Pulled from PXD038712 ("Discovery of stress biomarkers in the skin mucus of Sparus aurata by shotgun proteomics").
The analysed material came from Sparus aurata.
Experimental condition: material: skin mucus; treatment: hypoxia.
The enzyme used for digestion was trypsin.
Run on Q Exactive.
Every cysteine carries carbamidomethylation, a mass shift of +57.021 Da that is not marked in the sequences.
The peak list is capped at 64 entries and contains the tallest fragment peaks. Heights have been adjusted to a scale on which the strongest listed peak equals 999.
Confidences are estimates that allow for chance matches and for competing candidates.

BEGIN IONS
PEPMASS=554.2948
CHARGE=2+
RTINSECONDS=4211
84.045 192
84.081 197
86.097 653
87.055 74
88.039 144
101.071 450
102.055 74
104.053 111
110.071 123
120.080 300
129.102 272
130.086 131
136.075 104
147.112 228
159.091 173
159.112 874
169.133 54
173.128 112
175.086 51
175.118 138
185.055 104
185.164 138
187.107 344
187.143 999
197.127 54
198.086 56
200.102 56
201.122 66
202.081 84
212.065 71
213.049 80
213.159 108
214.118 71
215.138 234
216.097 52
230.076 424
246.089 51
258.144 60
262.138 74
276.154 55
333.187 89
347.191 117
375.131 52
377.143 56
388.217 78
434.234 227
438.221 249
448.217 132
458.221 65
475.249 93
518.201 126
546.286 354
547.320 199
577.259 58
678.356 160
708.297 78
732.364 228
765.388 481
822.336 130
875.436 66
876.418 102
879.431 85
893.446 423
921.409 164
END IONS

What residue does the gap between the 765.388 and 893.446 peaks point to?
Between the peaks lies a gap of 128.058, matching glutamine (Q), for which the residue mass is 128.059.

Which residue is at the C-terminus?
It is arginine (R).

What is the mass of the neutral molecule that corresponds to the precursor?
Taking the proton mass 1.00728 off the m/z and then multiplying by 2 gives 1106.575 Da.

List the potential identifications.
TLQSMLTSAR
Match probability: 0.99

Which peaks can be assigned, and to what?
imm. Q-NH3	84.05
imm. L/I	86.10
imm. Q	101.07
imm. M	104.05
y(1)	175.12
a(2)	187.14
b(2)-H2O	197.13
b(2)	215.14
y(3)	333.19
y(4)	434.23
y(8)-H2O++	438.22
y(5)	547.32
y(6)	678.36
y(7)	765.39
y(8)-H2O	875.44
y(8)-NH3	876.42
y(8)	893.45
Likely co-fragmented peptide: DNFWAQAEK [z=2] - y(1) 147.11, b(2) 230.08, y(2) 276.15, y(3) 347.19, b(3) 377.14, y(4) 475.25, y(5) 546.29, y(6) 732.36, y(7) 879.43